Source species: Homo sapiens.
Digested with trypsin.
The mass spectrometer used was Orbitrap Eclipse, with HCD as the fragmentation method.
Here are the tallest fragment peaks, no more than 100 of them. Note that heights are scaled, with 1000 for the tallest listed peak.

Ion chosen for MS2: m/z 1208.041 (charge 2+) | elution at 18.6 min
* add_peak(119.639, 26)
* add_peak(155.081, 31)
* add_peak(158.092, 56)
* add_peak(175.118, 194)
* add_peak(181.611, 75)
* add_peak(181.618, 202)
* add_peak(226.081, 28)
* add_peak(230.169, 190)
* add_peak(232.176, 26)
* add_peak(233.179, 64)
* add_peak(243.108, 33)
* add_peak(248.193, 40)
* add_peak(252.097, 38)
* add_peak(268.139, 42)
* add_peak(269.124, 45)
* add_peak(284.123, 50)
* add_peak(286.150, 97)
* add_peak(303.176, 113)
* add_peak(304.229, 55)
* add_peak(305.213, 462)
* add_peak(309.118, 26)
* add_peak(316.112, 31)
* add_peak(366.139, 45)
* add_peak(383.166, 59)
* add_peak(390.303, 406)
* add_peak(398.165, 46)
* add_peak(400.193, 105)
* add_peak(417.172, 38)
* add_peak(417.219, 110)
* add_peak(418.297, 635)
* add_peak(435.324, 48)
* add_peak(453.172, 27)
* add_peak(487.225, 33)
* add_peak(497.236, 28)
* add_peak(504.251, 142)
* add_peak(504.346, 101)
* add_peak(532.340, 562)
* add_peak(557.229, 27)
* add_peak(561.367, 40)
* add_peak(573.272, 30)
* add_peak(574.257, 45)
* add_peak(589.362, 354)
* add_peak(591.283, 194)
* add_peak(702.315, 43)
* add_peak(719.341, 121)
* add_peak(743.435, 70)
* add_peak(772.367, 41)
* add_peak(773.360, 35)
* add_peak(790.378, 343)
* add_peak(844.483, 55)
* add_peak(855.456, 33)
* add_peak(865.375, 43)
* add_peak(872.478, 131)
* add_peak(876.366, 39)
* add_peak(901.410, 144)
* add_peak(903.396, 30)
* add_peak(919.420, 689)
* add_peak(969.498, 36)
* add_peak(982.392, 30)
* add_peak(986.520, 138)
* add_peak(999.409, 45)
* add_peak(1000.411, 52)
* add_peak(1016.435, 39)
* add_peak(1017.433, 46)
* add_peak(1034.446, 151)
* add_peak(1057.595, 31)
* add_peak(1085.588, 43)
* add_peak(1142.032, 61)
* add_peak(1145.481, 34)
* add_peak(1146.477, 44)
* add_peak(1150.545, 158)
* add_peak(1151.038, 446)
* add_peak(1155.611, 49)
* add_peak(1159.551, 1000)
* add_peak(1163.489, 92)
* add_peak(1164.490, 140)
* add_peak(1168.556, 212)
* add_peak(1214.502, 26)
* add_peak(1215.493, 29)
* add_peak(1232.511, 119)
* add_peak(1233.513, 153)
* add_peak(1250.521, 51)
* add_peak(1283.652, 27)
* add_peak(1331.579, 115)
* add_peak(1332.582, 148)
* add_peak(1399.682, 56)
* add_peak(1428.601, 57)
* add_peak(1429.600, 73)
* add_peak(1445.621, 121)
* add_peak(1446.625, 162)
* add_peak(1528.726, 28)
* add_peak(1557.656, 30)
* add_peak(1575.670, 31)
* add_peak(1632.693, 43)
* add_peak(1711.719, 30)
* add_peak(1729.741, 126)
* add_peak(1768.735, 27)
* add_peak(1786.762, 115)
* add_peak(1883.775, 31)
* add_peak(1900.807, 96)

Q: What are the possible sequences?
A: (+304.21)-LNGPGENVS(+79.97)EDEAQSSNQR
Certainty: very strong
Could also be: none

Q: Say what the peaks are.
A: 175.118 y1, 303.176 y2, 417.219 y3, 504.251 y4, 591.283 y5, 719.341 y6, 790.378 y7, 919.420 y8, 1034.446 y9, 1163.489 y10, 418.297 b1, 532.340 b2, 589.362 b3, 743.435 b5, 872.478 b6, 986.520 b7, 1085.588 b8, 158.092 y1-NH3, 286.150 y2-NH3, 400.193 y3-NH3, 487.225 y4-NH3, 573.272 y5-H2O, 574.257 y5-NH3, 702.315 y6-NH3, 772.367 y7-H2O, 901.410 y8-H2O, 1016.435 y9-H2O, 1145.481 y10-H2O, 1232.511 y11-H3PO4, 1331.579 y12-H3PO4, 1445.621 y13-H3PO4, 855.456 b6-NH3, 969.498 b7-NH3, 1283.652 b10-H3PO4, 390.303 a1, 504.346 a2, 561.367 a3, 844.483 a6, 1057.595 a8, 155.081 GP internal, 243.108 NQ internal, 269.124 NGP internal, 284.123 PGE internal, 316.112 DEA internal, 398.165 PGEN internal, 417.172 QSSN internal, 497.236 PGENV internal, 305.213 cleaved tag, 1017.433 y9-H2O 13C, 1146.477 y10-H2O 13C, 1233.513 y11-H3PO4 13C, 1332.582 y12-H3PO4 13C, 1446.625 y13-H3PO4 13C

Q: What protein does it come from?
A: La-related protein 1B (LARP1B, Q659C4), residues 52 to 70.